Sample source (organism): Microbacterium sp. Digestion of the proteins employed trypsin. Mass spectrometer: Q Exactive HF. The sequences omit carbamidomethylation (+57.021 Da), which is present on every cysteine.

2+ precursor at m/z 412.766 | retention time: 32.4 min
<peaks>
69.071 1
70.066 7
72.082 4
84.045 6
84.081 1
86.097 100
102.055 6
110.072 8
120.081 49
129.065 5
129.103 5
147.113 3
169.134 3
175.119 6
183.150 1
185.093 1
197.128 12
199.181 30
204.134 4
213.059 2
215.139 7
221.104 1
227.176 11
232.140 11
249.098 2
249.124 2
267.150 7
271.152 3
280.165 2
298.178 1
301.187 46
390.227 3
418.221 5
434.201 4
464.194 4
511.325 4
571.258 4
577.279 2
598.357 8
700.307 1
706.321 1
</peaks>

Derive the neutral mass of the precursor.
Evaluating 2 × (m/z − 1.00728) gives 823.517 Da.

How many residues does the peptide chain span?
Residues: 8.

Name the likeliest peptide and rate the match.
  ILSPIPGK (very strong, 98%)

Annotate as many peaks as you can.
m/z 147.113: y1
m/z 204.134: y2
m/z 301.187: y3
m/z 511.325: y5
m/z 598.357: y6
m/z 227.176: b2
m/z 129.103: y1-H2O
m/z 199.181: a2
m/z 185.093: internal-SP
m/z 280.165: internal-LSP-H2O
m/z 298.178: internal-LSP
m/z 70.066: imm P
m/z 84.081: imm K-NH3
m/z 86.097: imm L/I

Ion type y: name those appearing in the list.
y1, y2, y3, y5 and y6.

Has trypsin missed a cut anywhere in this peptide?
None were missed.

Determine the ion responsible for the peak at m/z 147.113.
Identity of m/z 147.113: y1 - the last residue (K), charge 1+.

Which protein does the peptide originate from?
DNA translocase FtsK (PWF71_09565, A0AAJ5SEI1, Microbacterium maritypicum), residues 457 to 464 (not unique: other genes encoding it, 3).